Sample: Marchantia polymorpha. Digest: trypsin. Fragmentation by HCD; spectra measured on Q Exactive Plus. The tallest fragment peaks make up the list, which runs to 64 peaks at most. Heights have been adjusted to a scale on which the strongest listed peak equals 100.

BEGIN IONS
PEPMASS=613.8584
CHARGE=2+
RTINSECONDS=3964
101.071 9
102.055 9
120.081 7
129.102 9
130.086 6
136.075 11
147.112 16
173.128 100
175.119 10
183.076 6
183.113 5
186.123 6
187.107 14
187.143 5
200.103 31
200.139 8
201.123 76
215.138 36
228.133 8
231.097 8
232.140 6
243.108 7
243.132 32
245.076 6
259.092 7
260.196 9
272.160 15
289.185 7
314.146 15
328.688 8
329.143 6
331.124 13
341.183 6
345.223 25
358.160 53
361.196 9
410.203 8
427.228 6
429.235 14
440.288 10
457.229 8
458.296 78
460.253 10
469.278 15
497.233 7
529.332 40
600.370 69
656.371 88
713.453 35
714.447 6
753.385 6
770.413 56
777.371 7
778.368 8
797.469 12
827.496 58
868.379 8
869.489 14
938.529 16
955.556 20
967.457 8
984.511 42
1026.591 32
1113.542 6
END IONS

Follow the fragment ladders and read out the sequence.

Charge 2+ and m/z 613.8584 put the neutral mass of the precursor at 1225.702 Da.

y series, C-terminal end first, starting from the mass of water plus a proton (19.018):
y1 147.112: +128.094 = K
y2 260.196: +113.084 = L/I
y4 458.296: +198.100 = maybe P + T; order not shown
y5 529.332: +71.036 = A
y6 600.370: +71.038 = A
y7 713.453: +113.083 = L/I
y8 827.496: +114.043 = N
y9 955.556: +128.060 = Q
y10 1026.591: +71.035 = A
How far from the last y ion to MH+? 200.12 = maybe L/I + S, or T + V; order not shown

b series read N-terminus first; origin at a proton (1.007):
b2 201.123: +200.116 = maybe L/I + S, or T + V; order not shown
b3 272.160: +71.037 = A

Putting the steps together: <200.116>AQNLAA<198.100>LK. This is not a full sequence. L stands for leucine or isoleucine, which have the same mass.

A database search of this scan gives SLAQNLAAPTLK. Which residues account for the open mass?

200.116 Da is SL, whose residues add up to 200.116.
198.100 Da is PT, whose residues add up to 198.100.
The peptide's calculated mass is 1225.703 Da.

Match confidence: almost certain
Ion assignments: 101.07 is imm(Q); 129.10 is y(1)-18; 130.09 is y(1)-17; 147.11 is y(1); 173.13 is a(2); 183.11 is b(2)-18; 187.14 is internal TL-28; 200.10 is internal AQ; 200.14 is internal NL-28; 201.12 is b(2); 215.14 is internal TL; 228.13 is internal NL; 243.11 is internal QN; 260.20 is y(2); 272.16 is b(3); 314.15 is internal AQN; 341.18 is internal AAPT; 427.23 is internal LAQN; 440.29 is y(4)-18; 458.30 is y(4); 469.28 is y(9)-18(2+); 497.23 is b(5)-17; 529.33 is y(5); 600.37 is y(6); 713.45 is y(7); 827.50 is y(8); 938.53 is y(9)-17; 955.56 is y(9); 1026.59 is y(10)
Likely interfering peptide: LEDVNPVDLGR, 2+, precursor 613.82. Ions: 175.12 is y(1); 232.14 is y(2); 243.13 is b(2); 345.22 is y(3); 358.16 is b(3); 457.23 is b(4); 460.25 is y(4); 656.37 is y(6); 770.41 is y(7); 984.51 is y(9)